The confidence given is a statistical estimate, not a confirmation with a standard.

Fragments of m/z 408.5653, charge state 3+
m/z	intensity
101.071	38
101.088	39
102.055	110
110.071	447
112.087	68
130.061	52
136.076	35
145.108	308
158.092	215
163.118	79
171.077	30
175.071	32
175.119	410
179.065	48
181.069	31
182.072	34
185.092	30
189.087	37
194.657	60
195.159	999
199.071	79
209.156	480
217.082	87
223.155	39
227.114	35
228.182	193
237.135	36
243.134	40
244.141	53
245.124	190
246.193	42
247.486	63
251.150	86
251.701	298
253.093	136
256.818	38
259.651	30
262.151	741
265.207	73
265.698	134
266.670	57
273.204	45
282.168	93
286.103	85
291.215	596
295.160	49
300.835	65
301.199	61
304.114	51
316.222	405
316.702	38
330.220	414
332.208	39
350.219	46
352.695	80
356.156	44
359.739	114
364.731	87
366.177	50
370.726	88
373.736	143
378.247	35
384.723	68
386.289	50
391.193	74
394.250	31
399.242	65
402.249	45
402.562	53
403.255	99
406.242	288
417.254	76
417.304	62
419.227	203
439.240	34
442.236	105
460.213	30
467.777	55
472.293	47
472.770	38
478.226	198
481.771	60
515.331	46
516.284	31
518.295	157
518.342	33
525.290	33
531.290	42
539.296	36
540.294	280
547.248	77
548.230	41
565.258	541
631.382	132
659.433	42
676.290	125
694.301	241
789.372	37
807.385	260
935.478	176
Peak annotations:
mz,ion
175.119,y1
262.151,y2
391.193,y3
478.226,y4
565.258,y5
694.301,y6
807.385,y7
417.304,b1
209.156,b1++
265.698,b2++
659.433,b3
330.220,b3++
373.736,b4++
417.254,b5++
481.771,b6++
525.290,b7++
158.092,y1-NH3
244.141,y2-H2O
245.124,y2-NH3
460.213,y4-H2O
547.248,y5-H2O
548.230,y5-NH3
676.290,y6-H2O
789.372,y7-H2O
364.731,b4-H2O++
472.770,b6-H2O++
516.284,b7-H2O++
402.562,prec-H2O+++
286.103,int(ESS-H2O)
304.114,int(ESS)
102.055,E immonium
112.087,R-NH3 immonium
145.108,whole tag
Hits:
1. (+144.10)-K(+144.10)LESSESR 0.99
Modified residues: an iTRAQ 4-plex tag on the N-terminus and an iTRAQ 4-plex tag on K1
Monoisotopic mass: 1222.6761 Da
Matched intensity: 43%
From protein: Prelamin-A/C (Lmna, P48678)
Order not shown by the fragments: none

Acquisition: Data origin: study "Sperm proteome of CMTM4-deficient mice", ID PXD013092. This one is from Mus musculus. Recorded for this sample: material: sperm; itraq mix: Cmtm4 knockout and wild type. Proteins were digested with trypsin. The experiment used Q Exactive as its mass spectrometer.